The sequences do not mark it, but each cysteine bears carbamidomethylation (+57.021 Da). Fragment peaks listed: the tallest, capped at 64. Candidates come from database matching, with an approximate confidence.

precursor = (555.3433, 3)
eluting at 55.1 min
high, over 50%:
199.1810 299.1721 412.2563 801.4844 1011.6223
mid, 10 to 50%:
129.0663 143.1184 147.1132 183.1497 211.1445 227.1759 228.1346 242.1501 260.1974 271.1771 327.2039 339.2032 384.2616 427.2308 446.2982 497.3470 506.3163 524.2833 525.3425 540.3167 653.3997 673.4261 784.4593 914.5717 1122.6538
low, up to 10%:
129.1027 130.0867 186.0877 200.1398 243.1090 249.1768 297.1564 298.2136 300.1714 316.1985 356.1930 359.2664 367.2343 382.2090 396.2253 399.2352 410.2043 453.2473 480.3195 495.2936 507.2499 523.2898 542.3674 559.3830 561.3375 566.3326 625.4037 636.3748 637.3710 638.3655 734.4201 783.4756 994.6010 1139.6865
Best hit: LIAGGIQPLQNLSVLK
Posterior probability: 99%
Also possible: none in contention
Calculated mass: 1663.0032 Da; Share of listed intensity explained: 81%; Bonds covered: 13 of 15; From protein: Maleylacetoacetate isomerase (GSTZ1, O43708); Protein positions: 105-120; Protein's organism: Homo sapiens
Assigned peaks: 147.11 y1+; 260.20 y2+; 359.27 y3+; 446.30 y4+; 559.38 y5+; 673.43 y6+; 801.48 y7+; 914.57 y8+; 1011.62 y9+; 506.32 y9++; 1139.69 y10+; 227.18 b2+; 298.21 b3+; 412.26 b5+; 525.34 b6+; 653.40 b7+; 129.10 y1-H2O+; 130.09 y1-NH3+; 783.48 y7-H2O+; 784.46 y7-NH3+; 994.60 y9-NH3+; 1122.65 y10-NH3+; 561.34 y10-H2O++; 636.37 b7-NH3+; 199.18 a2+; 384.26 a5+; 497.35 a6+; 625.40 a7+; 129.07 int AG; 183.15 int PL-CO; 186.09 int AGG; 200.14 int NL-CO; 211.14 int PL; 228.13 int NL; 242.15 int IQ; 243.11 int QN; 299.17 int GIQ; 339.20 int IQP; 356.19 int LQN; 396.23 int GIQP; 453.25 int PLQN; 566.33 int PLQNL

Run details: Sampled organism(s): Homo sapiens. Fragmentation type: HCD.